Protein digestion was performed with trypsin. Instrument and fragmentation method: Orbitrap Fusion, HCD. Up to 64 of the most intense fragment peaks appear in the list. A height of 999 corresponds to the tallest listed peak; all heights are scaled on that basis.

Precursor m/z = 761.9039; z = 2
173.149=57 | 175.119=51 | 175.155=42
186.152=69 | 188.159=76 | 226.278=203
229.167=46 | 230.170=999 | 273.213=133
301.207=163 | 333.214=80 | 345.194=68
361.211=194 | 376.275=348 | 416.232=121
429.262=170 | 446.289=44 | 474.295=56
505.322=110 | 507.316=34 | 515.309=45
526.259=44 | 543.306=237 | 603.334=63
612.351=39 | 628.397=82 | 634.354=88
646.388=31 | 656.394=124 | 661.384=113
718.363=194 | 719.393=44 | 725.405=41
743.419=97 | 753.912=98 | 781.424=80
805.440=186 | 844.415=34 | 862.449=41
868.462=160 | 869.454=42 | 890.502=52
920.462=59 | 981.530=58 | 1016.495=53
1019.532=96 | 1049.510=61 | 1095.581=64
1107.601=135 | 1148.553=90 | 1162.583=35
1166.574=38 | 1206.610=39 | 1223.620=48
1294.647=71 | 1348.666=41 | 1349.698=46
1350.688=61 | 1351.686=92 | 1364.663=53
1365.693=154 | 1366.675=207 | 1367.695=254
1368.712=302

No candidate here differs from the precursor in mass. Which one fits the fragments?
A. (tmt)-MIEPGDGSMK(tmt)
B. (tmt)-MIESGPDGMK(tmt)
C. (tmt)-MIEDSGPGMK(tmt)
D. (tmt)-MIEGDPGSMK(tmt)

C; (tmt)-MIEDSGPGMK(tmt).

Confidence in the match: 99%
Annotation: cleaved tag = 230.170 | y1+ = 376.275 | b4+ = 718.363 | b1+ = 361.211 | y6+ = 805.440 | y4+ = 661.384 | a1+ = 333.214 | b3+ = 603.334 | y8+ = 1049.510 | y7+ = 920.462 | b2+ = 474.295 | b8+ = 1016.495 | y9+ = 1162.583 | b6-H2O+ = 844.415 | y2+ = 507.316